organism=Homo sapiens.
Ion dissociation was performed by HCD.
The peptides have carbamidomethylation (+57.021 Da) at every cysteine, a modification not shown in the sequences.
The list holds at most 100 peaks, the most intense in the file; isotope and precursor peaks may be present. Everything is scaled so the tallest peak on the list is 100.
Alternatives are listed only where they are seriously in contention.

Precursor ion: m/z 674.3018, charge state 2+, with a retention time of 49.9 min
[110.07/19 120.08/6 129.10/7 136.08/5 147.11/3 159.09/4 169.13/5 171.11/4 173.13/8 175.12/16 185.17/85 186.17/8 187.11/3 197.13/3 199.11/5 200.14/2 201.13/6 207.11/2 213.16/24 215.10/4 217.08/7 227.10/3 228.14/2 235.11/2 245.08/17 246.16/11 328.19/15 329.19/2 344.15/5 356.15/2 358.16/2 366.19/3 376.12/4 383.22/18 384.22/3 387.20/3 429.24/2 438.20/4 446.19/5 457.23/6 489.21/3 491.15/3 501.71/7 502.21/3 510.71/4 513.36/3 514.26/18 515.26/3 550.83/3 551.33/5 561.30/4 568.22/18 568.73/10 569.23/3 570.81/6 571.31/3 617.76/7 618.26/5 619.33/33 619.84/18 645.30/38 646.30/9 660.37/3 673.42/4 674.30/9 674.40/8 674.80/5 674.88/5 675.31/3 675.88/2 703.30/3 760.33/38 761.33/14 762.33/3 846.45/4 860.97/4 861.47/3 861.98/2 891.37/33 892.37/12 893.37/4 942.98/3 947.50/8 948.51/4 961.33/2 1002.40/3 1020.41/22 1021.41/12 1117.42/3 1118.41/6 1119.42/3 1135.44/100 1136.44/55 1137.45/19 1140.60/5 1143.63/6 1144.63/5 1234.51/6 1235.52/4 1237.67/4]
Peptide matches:
1. LVDEMDMMHAR | 0.99
Modified residues: none
Precursor error: +8.1 ppm
From protein: IQ domain-containing protein N (IQCN, Q9H0B3)
Protein positions: 95-105
Organism: Homo sapiens
Residues whose order the peaks leave open: none
Fragment annotation: 110.07 [imm(H)], 175.12 [y1], 185.17 [a2], 186.17 [a2+i], 187.11 [internal VD-CO], 213.16 [b2], 215.10 [internal VD], 217.08 [internal DE-CO], 245.08 [internal DE], 246.16 [y2], 328.19 [b3], 329.19 [b3+i], 344.15 [internal VDE], 366.19 [y3-NH3], 376.12 [internal DEM], 383.22 [y3], 384.22 [y3+i], 429.24 [a4], 446.19 [y7²⁺], 457.23 [b4], 491.15 [internal DEMD], 501.71 [y8-H2O²⁺], 502.21 [y8-H2O²⁺+i], 510.71 [y8²⁺], 514.26 [y4], 515.26 [y4+i], 568.22 [y9²⁺], 568.73 [y9²⁺+i], 569.23 [y9²⁺+2i], 617.76 [y10²⁺], 618.26 [y10²⁺+i], 645.30 [y5], 646.30 [y5+i], 674.30 [parent²⁺], 674.80 [parent²⁺+i], 703.30 [b6], 760.33 [y6], 761.33 [y6+i], 762.33 [y6+2i], 891.37 [y7], 892.37 [y7+i], 893.37 [y7+2i], 1002.40 [y8-H2O], 1020.41 [y8], 1021.41 [y8+i], 1117.42 [y9-H2O], 1118.41 [y9-NH3], 1119.42 [y9-NH3+i], 1135.44 [y9], 1136.44 [y9+i], 1137.45 [y9+2i], 1234.51 [y10], 1235.52 [y10+i]